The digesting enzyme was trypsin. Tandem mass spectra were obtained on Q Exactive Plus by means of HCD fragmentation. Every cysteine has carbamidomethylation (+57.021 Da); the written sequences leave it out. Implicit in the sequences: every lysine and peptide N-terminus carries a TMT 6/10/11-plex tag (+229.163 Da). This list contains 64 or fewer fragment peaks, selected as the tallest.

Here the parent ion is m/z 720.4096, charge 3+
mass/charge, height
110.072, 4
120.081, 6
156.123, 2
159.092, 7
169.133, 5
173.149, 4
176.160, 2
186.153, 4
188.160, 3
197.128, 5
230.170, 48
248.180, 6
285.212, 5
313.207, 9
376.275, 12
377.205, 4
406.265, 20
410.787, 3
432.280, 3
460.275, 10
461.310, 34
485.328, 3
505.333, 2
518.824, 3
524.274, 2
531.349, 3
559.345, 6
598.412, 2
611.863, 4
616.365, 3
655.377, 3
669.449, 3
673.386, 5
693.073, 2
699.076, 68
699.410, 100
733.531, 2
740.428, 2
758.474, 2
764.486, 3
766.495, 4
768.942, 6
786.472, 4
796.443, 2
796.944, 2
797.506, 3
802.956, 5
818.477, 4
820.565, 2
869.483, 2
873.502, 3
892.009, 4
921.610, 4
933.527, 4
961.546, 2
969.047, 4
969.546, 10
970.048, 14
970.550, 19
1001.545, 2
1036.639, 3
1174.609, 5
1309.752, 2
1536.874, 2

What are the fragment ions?
376.275 [y1], 733.531 [y2], 820.565 [y3], 410.787 [y3++], 921.610 [y4], 461.310 [y4++], 1036.639 [y5], 518.824 [y5++], 611.863 [y6++], 1309.752 [y7], 655.377 [y7++], 740.428 [y9++], 1536.874 [y10], 768.942 [y10++], 818.477 [y11++], 892.009 [y12++], 377.205 [b1], 524.274 [b2], 460.275 [b2-CH4SO], 559.345 [b3-CH4SO], 616.365 [b4-CH4SO], 673.386 [b5-CH4SO], 786.472 [b6-CH4SO], 873.502 [b7-CH4SO], 1174.609 [b9-CH4SO], 699.076 [p-CH4SO+++], 120.081 [immonium F], 159.092 [immonium W], 230.170 [tag ion], 699.410 [p-CH4SO+++ 13C]

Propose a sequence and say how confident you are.
M[Oxidation]FVGGLSWDTSKK, 99%

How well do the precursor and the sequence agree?
A theoretical m/z of 720.4094 puts the error at +0.2 ppm.

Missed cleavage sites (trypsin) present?
Yes, 1: after K12.

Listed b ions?
b1 and b2.

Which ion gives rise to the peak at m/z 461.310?
That's y4++ at m/z 461.310, in other words the last 4 residues (TSKK), charge 2+.